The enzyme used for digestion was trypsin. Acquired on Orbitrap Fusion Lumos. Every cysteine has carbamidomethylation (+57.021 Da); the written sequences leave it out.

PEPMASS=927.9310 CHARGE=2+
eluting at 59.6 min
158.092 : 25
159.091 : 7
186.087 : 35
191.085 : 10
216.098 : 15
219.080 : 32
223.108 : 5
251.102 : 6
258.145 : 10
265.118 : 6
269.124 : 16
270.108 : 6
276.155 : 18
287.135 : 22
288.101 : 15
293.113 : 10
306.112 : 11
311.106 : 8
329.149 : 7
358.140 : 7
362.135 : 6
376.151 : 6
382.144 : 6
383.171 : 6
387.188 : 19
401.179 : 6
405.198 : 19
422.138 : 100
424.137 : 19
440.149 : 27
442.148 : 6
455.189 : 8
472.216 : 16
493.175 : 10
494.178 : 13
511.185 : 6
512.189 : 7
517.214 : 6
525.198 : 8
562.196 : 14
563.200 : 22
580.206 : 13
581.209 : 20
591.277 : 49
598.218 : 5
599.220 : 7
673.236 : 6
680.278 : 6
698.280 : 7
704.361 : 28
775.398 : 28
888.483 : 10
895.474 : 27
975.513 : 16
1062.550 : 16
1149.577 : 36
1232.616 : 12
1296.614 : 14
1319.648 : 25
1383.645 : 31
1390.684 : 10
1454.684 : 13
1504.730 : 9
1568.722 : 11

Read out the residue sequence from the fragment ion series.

In neutral form, the 2+ precursor at m/z 927.9310 has a mass of 1853.847 Da.

Take water plus a proton (19.018) as the start and read the y series from the C-terminus:
y2 276.155: +257.137 = a gap that may be E + K, or R + T (this step gives no order)
y3 405.198: +129.043 = E
y4 591.277: +186.079 = W
y5 704.361: +113.084 = L/I
y6 775.398: +71.037 = A
y7 888.483: +113.085 = L/I
y8 975.513: +87.030 = S
y9 1062.550: +87.037 = S
y10 1149.577: +87.027 = S
y11 1296.614: +147.037 = M(+15.99)
y12 1383.645: +87.031 = S
y13 1454.684: +71.039 = A
y14 1568.722: +114.038 = N
The last y ion falls 286.13 short of MH+, which corresponds to a stretch of undetermined residues

Here is the b series, read from the N-terminus and starting from a proton (1.007):
b2 186.087: +185.080 = a gap that may be A + N, or G + Q (this step gives no order)
b3 287.135: +101.048 = T
b4 401.179: +114.044 = N
b5 472.216: +71.037 = A

Combined: [185.080 Da]TNASM(+15.99)SSSLALWE[257.137 Da]. These steps give only the mass of each gap. Any L could be I.

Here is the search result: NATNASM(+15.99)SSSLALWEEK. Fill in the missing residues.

- NA: calculated 185.080, observed 185.080
- EK: calculated 257.138, observed 257.137
Total: 1853.847 Da calculated, 1853.847 Da from the precursor.

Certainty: firm, 99%
Ions assigned: 158.092 -> a(2), 159.091 -> Imm-W, 186.087 -> b(2), 216.098 -> int TN, 258.145 -> y(2)-H2O, 269.124 -> b(3)-H2O, 270.108 -> b(3)-NH3, 276.155 -> y(2), 287.135 -> b(3), 288.101 -> int ASM(+15.99)-H2O, 306.112 -> int ASM(+15.99), 383.171 -> b(4)-H2O, 387.188 -> y(3)-H2O, 401.179 -> b(4), 405.198 -> y(3), 455.189 -> b(5)-NH3, 472.216 -> b(5), 591.277 -> y(4), 704.361 -> y(5), 775.398 -> y(6), 888.483 -> y(7), 975.513 -> y(8), 1062.550 -> y(9), 1149.577 -> y(10), 1232.616 -> y(11)-CH4SO, 1296.614 -> y(11), 1319.648 -> y(12)-CH4SO, 1383.645 -> y(12), 1390.684 -> y(13)-CH4SO, 1454.684 -> y(13), 1504.730 -> y(14)-CH4SO, 1568.722 -> y(14)